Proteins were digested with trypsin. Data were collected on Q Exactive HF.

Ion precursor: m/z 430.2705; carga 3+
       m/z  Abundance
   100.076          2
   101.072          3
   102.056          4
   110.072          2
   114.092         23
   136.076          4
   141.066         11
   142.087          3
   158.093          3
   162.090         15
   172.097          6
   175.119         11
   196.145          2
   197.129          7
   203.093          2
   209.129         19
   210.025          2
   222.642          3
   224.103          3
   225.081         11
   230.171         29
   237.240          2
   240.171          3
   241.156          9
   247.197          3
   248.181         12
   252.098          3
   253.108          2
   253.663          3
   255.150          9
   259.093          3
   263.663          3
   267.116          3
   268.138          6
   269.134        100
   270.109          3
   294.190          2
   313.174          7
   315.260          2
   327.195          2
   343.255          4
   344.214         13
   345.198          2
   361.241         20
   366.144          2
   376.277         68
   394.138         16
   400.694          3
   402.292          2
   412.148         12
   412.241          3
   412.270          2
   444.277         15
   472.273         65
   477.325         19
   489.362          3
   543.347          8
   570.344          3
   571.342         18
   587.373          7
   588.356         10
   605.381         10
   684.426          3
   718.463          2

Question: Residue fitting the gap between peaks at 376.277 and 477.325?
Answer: The gap is 101.048, which matches threonine (T), residue mass 101.048.

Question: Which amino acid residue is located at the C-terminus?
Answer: Lysine (K)

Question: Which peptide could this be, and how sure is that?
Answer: [TMT6plex]-NQVLQTK[TMT6plex]
Estimated confidence: 99%

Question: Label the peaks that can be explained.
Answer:
101.072,immonium Q
230.171,cleaved tag
294.190,y3-H2O++
344.214,b1
376.277,y1
444.277,a2
472.273,b2
477.325,y2
543.347,a3
571.342,b3
587.373,y3-H2O
588.356,y3-NH3
605.381,y3
684.426,b4
718.463,y4

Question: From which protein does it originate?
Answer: Keratin, type II cytoskeletal 73 (Krt73, Q6NXH9), residues 156 to 162; number of other genes with the same peptide: 6.

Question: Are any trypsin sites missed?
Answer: Count: 0.